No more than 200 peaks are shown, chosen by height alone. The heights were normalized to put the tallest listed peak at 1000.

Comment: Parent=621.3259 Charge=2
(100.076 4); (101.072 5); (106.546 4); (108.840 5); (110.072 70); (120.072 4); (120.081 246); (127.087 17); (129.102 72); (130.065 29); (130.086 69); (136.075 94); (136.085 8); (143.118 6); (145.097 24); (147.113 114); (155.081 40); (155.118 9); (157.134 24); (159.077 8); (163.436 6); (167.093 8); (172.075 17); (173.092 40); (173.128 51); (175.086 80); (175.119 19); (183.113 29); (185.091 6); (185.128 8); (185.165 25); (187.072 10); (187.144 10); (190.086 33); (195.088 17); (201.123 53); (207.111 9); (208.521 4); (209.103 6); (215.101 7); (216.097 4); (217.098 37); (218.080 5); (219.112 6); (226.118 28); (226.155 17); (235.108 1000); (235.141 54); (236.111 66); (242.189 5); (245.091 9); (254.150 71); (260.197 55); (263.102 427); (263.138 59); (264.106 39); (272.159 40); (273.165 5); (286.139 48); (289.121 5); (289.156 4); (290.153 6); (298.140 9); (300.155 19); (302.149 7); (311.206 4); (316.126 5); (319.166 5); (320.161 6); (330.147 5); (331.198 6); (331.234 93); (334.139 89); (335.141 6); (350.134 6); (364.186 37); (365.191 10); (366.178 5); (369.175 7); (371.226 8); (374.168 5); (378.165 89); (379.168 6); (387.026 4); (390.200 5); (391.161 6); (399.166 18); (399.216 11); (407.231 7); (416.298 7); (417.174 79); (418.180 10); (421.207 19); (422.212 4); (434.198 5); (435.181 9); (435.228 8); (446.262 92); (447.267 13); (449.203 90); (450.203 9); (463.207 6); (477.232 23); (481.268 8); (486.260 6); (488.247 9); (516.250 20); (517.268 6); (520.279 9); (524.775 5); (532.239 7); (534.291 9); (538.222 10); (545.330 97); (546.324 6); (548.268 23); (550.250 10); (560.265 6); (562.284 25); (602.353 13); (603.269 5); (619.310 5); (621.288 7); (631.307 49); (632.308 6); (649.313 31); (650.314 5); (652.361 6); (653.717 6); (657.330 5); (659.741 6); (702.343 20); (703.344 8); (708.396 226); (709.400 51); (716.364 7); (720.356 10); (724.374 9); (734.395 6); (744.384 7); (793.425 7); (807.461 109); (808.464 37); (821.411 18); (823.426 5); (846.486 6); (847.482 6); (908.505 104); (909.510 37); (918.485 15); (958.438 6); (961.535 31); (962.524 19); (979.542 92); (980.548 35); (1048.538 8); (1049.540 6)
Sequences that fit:
#1 DFATVYVDAIK	99%
Mods: none
Precursor mass error: +2.7 ppm
Cleavages seen: 9 of 10
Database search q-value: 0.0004
Precursor neutral mass: 1240.637 Da
Order not shown by the fragments: D1-F2
Peak labels: [(120.081, "immonium F"), (129.102, "y1-H2O+"), (130.086, "y1-NH3+"), (136.075, "immonium Y"), (145.097, "int(AT-CO)"), (147.113, "y1+"), (155.081, "int(AT-H2O)"), (157.134, "int(AI-CO)"), (159.077, "int(DA-CO)"), (173.092, "int(AT)"), (173.128, "int(TV-CO)"), (183.113, "int(TV-H2O)"), (185.128, "int(AI)"), (187.072, "int(DA)"), (201.123, "int(TV)"), (215.101, "int(VD)"), (219.112, "int(FA)"), (235.108, "a2+"), (236.111, "a2+ iso1"), (245.091, "b2-H2O+"), (254.150, "int(ATV-H2O)"), (260.197, "y2+"), (263.102, "b2+"), (263.138, "int(VY)"), (264.106, "b2+ iso1"), (272.159, "int(ATV)"), (273.165, "int(ATV) iso1"), (286.139, "int(VDA)"), (300.155, "int(DAI)"), (302.149, "int(FAT-H2O)"), (316.126, "b3-H2O+"), (320.161, "int(FAT)"), (331.234, "y3+"), (334.139, "b3+"), (335.141, "b3+ iso1"), (364.186, "int(TVY)"), (365.191, "int(TVY) iso1"), (378.165, "int(YVD)"), (379.168, "int(YVD) iso1"), (417.174, "b4-H2O+"), (418.180, "b4-H2O+ iso1"), (446.262, "y4+"), (447.267, "y4+ iso1"), (449.203, "int(YVDA)"), (450.203, "int(YVDA) iso1"), (477.232, "int(VYVD)"), (481.268, "y9-H2O++"), (516.250, "b5-H2O+"), (545.330, "y5+"), (708.396, "y6+"), (709.400, "y6+ iso1"), (807.461, "y7+"), (808.464, "y7+ iso1"), (908.505, "y8+"), (909.510, "y8+ iso1"), (961.535, "y9-H2O+"), (962.524, "y9-NH3+"), (979.542, "y9+"), (980.548, "y9+ iso1")]

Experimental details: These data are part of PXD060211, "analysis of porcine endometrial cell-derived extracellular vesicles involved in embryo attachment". Organism: Sus scrofa domesticus. Sample conditions: strain: primary endometrial cells; material: extracellular vesicles from cell culture medium; medium: DMEM without fetal bovine serum. The proteins underwent trypsin digestion. Which instrument? Q Exactive.